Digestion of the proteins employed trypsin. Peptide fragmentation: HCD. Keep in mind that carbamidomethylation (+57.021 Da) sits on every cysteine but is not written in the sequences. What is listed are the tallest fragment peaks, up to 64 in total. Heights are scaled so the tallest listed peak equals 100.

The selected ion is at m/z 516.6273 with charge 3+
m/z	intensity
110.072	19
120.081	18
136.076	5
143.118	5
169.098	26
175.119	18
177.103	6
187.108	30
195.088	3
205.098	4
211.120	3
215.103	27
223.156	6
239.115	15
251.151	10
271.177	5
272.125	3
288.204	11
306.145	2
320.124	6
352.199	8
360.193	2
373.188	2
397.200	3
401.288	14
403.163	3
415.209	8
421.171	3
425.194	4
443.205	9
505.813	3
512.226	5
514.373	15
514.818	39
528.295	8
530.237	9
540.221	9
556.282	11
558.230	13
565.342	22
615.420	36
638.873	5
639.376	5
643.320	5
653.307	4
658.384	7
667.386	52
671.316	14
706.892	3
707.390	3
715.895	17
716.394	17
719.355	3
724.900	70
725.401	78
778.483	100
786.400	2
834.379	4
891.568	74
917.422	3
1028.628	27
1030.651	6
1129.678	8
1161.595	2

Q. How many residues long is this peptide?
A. Its length is 13 residues.

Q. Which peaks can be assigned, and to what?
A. y(6) at 778.48 | y(12) 2+ iso1 at 725.40 | y(7) at 891.57 | y(12) 2+ at 724.90 | y(11) 2+ at 667.39 | y(8) 2+ at 514.82 | y(5) at 615.42 | a(2) at 187.11 | b(2) at 215.10 | y(8) at 1028.63 | y(9) 2+ at 565.34 | imm H at 110.07 | y(1) at 175.12 | imm F at 120.08 | y(12)-H2O 2+ iso1 at 716.39 | y(12)-H2O 2+ at 715.90 | internal TH at 239.12 | y(4) at 514.37 | y(3) at 401.29 | y(2) at 288.20 | internal HL at 251.15 | internal GFTH at 443.21 | y(9) at 1129.68 | internal THL at 352.20 | y(11)-H2O 2+ at 658.38 | internal DGF at 320.12 | internal HL-CO at 223.16 | internal GF-CO at 177.10 | y(10) 2+ iso1 at 639.38 | imm Y at 136.08 | y(2)-NH3 at 271.18 | y(10) 2+ at 638.87 | internal GF at 205.10 | internal TH-CO at 211.12 | internal DGFT at 421.17 | b(3) at 272.13 | y(8)-H2O 2+ at 505.81 | internal GFT at 306.15

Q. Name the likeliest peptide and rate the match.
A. VDGFTHLYTLILR, probability 99%

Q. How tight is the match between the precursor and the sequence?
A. Error in ppm: +6.0 (calculated m/z 516.6242).

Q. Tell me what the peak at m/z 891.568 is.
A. m/z 891.568 = y(7); the last 7 residues (LYTLILR), charge 1+.